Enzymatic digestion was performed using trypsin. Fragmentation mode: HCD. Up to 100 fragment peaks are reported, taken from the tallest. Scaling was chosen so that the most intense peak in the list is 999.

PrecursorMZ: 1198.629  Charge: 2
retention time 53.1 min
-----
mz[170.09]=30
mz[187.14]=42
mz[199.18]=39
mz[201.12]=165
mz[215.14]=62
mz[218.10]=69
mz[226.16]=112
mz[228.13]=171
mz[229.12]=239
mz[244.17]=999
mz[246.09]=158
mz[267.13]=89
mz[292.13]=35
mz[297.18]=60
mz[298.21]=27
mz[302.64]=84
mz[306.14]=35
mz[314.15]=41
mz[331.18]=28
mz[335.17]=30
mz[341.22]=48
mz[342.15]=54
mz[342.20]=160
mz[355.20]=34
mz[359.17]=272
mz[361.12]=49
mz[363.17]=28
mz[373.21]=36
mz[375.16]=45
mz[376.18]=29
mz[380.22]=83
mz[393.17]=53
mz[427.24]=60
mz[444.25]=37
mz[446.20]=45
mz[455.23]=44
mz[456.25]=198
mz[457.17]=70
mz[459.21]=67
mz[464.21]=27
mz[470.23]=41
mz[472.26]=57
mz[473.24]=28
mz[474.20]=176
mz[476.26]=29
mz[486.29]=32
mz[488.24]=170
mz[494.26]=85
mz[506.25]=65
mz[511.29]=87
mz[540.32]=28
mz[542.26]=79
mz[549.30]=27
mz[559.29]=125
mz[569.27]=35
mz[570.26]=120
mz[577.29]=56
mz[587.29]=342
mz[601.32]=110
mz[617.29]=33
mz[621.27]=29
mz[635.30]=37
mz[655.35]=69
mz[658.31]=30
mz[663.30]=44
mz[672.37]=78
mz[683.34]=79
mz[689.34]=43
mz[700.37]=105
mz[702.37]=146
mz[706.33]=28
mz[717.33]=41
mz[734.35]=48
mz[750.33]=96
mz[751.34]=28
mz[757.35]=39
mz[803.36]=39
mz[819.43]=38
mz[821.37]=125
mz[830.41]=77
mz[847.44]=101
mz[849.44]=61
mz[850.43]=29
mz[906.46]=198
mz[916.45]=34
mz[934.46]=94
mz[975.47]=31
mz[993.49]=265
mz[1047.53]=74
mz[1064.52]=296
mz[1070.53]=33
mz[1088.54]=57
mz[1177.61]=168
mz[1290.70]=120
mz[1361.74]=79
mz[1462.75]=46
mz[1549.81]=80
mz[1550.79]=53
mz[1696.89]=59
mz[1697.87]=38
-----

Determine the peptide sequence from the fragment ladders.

Precursor m/z = 1198.629, charge = 2+, neutral mass = 2395.243 Da.

We read the y series from the C-terminus, starting from water plus a proton (19.018):
y2 244.17: +225.15 = a gap that fits K + P (order open)
y4 488.24: +244.07 = a gap that fits D + E, or M(+15.99) + P (order open)
y5 601.32: +113.08 = L/I
y6 702.37: +101.05 = T
y7 849.44: +147.07 = F
y8 906.46: +57.02 = G
y9 993.49: +87.03 = S
y10 1064.52: +71.03 = A
y11 1177.61: +113.09 = L/I
y12 1290.70: +113.09 = L/I
y13 1361.74: +71.04 = A
y15 1549.81: +188.07 = a gap that fits G + M, or S + T (order open)
y16 1696.89: +147.08 = F
Delta (MH+ - last y): 699.36 = a gap that this step does not resolve

b ladder as read from the N-terminus, with a proton (1.007) as the base:
b2 229.12: +228.11 = a gap that fits D + L/I, or E + V, or M + P (order open)
b3 342.20: +113.08 = L/I
b4 456.25: +114.05 = N
b5 587.29: +131.04 = M
b6 700.37: +113.08 = L/I
b7 847.44: +147.07 = F

From these steps alone: [228.11 Da]LNMLF[188.07 Da]ALLASGFTL[244.07 Da][225.15 Da]. L is written for L/I.

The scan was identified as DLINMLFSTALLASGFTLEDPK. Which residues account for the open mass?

- DL: calculated 228.111, observed 228.11
- ST: calculated 188.080, observed 188.07
- ED: calculated 244.070, observed 244.07
- PK: calculated 225.148, observed 225.15
Peptide mass: 2395.234 Da (calculated).

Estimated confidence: 99%
Fragment assignments: 244.17 y2+, 488.24 y4+, 601.32 y5+, 702.37 y6+, 849.44 y7+, 906.46 y8+, 993.49 y9+, 1064.52 y10+, 1177.61 y11+, 1290.70 y12+, 1361.74 y13+, 1549.81 y15+, 1696.89 y16+, 229.12 b2+, 342.20 b3+, 456.25 b4+, 587.29 b5+, 700.37 b6+, 847.44 b7+, 226.16 y2-H2O+, 470.23 y4-H2O+, 975.47 y9-H2O+, 672.37 y13-H2O++, 569.27 b5-H2O+, 570.26 b5-NH3+, 683.34 b6-NH3+, 830.41 b7-NH3+, 1088.54 b10-H2O+, 201.12 a2+, 559.29 a5+, 187.14 internal TL-CO, 215.14 internal TL, 218.10 internal NM-CO, 228.13 internal IN, 246.09 internal NM, 292.13 internal SGF, 298.21 internal ALL, 306.14 internal GFT, 341.22 internal LIN, 359.17 internal INM, 363.17 internal ASGF, 373.21 internal STAL, 393.17 internal SGFT, 459.21 internal TLED, 472.26 internal LINM